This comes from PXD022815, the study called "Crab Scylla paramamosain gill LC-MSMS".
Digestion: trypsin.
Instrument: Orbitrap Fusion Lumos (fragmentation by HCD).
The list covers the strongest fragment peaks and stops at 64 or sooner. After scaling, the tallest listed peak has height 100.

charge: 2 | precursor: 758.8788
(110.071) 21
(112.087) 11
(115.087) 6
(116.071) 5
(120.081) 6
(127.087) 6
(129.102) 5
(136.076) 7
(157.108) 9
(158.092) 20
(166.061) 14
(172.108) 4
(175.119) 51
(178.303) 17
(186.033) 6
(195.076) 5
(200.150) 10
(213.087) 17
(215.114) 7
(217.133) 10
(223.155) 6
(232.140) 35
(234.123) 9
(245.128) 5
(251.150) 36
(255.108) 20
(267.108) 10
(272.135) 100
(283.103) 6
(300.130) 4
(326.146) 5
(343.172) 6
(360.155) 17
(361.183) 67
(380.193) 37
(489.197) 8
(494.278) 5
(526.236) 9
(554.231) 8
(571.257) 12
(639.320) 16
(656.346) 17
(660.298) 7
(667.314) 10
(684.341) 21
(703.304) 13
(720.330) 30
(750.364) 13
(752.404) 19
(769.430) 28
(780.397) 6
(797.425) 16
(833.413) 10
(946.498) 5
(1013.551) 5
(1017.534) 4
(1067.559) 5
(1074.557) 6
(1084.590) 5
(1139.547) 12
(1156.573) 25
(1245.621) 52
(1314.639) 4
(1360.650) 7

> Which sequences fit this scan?
RDGNGAIIPFDEGR
Confidence: very high, 99%

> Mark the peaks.
272.14: b2
361.18: y3
1245.62: y12
175.12: y1
232.14: y2
720.33: y6
769.43: a8
1156.57: b11
684.34: b7
158.09: y1-17
255.11: b2-17
360.16: internal-PFD
656.35: a7
797.43: b8
703.30: y6-17
750.36: prec-17^2
571.26: b6
1139.55: b11-17
112.09: imm. R-17
833.41: y7
217.13: internal-PF-28
667.31: b7-17
157.11: y1-18
554.23: b6-17
489.20: internal-PFDE
1360.65: y13
215.11: y2-17
780.40: b8-17
120.08: imm. F
1074.56: y10
343.17: y3-18
245.13: internal-PF
946.50: y8
1017.53: y9
300.13: internal-GNGA

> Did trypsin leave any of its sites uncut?
1 found, after R1.

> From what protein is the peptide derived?
Cryptocyanin (O3P69_003807, A0AAW0UFM7), residues 528 to 541; number of other genes with the same peptide: 7.

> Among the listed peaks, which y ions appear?
y1, y2, y3, y6, y7, y8, y9, y10, y12 and y13.